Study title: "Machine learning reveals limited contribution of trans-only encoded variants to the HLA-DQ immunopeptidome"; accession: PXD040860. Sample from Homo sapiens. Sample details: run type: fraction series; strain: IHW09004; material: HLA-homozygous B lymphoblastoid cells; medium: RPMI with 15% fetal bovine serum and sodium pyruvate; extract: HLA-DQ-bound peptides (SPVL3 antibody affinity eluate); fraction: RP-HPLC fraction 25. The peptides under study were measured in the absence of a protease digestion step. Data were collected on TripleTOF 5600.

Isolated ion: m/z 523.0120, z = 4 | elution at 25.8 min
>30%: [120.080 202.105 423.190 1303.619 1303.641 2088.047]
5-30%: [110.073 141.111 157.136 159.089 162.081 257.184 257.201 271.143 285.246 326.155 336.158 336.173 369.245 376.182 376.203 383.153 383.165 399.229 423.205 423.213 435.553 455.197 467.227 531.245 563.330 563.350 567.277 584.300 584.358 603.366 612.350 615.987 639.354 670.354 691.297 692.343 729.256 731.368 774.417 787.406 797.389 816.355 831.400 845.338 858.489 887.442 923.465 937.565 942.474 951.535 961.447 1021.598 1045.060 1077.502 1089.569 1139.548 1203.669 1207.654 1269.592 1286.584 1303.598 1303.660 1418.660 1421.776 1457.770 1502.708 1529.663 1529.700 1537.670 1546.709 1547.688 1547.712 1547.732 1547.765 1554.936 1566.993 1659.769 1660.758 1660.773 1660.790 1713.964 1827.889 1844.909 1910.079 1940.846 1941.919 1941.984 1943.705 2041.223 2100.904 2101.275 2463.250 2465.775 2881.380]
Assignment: FPALIEDWRETFHRGSQ
Match probability: 99%
Modifications: none
Formula: C95H137N27O27
Calculated mass: 2088.0177 Da
Precursor error: +0.6 ppm
Backbone bonds with an ion: 10 of 16
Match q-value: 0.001
Taxon: Homo sapiens
Measured neutral mass: 2088.019 Da
Stretches of unproven order: W8-R9, E10-T11, H13-Q17
Annotation:
110.073 → immonium H
120.080 → immonium F
159.089 → immonium W
567.277 → y5-NH3
584.300 → y5
731.368 → y6
887.442 → y14^2
961.447 → y8
1286.584 → y10-NH3
1303.619 → y10
1418.660 → y11
1529.700 → y12-H2O
1547.688 → y12
1660.790 → y13
1827.889 → y15-NH3
1844.909 → y15
1941.984 → y16